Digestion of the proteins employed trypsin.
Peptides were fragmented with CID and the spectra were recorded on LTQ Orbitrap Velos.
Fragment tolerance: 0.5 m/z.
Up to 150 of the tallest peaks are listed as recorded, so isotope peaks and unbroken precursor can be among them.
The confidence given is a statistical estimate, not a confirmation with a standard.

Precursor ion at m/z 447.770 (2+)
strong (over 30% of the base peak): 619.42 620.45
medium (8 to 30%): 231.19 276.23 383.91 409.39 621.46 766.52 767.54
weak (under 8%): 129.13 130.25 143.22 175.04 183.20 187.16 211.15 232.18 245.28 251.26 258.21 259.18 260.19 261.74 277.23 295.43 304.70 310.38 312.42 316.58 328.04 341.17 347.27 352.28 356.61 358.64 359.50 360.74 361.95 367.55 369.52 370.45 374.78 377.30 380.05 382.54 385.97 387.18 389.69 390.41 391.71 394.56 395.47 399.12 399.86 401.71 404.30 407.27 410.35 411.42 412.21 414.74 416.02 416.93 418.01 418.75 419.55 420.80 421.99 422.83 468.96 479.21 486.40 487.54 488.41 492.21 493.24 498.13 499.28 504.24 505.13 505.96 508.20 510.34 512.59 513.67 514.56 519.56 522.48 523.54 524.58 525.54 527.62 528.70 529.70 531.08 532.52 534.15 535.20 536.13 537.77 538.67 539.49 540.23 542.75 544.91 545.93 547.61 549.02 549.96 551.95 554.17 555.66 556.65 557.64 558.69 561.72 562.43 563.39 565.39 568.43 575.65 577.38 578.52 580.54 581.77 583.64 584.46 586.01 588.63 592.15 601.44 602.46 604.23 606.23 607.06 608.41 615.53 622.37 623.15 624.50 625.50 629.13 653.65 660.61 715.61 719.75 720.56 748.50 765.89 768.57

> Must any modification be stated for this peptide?
Modifications to report: none.

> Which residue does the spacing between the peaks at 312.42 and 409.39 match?
Here the gap is 96.97, a match for proline (P) with its residue mass of 97.05.

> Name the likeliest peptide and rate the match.
KFPLPHR
Estimated confidence: 99%

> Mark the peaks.
mz,ion
312.42,y(2)
409.39,y(3)
522.48,y(4)
619.42,y(5)
766.52,y(6)
383.91,y(6)++
276.23,b(2)
486.40,b(4)
583.64,b(5)
258.21,b(2)-H2O
565.39,b(5)-H2O
410.35,y(3) 13C
487.54,b(4) 13C
620.45,y(5) 13C
767.54,y(6) 13C

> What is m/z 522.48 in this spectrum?
m/z 522.48 represents y(4), namely the last 4 residues (LPHR), charge 1+.

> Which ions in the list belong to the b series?
b2, b4 and b5.

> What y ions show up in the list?
y2, y3, y4, y5 and y6.